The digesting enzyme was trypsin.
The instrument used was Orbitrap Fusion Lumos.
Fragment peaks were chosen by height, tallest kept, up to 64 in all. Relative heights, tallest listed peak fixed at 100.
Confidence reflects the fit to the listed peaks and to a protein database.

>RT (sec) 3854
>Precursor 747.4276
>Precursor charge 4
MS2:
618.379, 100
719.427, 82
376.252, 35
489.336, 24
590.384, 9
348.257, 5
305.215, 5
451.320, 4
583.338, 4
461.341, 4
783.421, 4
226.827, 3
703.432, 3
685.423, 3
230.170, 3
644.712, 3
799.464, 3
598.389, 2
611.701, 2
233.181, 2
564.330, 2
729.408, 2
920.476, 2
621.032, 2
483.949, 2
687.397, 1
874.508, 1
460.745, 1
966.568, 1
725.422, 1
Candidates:
1. [TMTpro]-YLSDHPK[TMTpro]LQGIAQQNSFK[TMTpro] - strong, 90%
PTMs: a TMTpro tag on the N-terminus, a TMTpro tag on K7 and a TMTpro tag on K18; Calculated mass: 2985.6858 Da; Error: -1.5 ppm; Share of listed intensity explained: 13%; Cleavages seen: 12 of 17; Precursor neutral mass: 2985.681 Da; Order taken from the database: Y1-D4, P6-K7, L8-Q9
Ion assignments:
- 305.215: tag ion
- 451.320: y1
- 460.745: b5++
- 483.949: b7+++
- 564.330: b9+++
- 583.338: b10+++
- 598.389: y2
- 621.032: b11+++
- 644.712: b12+++
- 685.423: y3
- 687.397: b13+++
- 725.422: b7++
- 783.421: b4
- 799.464: y4
- 874.508: b10++
- 920.476: b5
- 966.568: b12++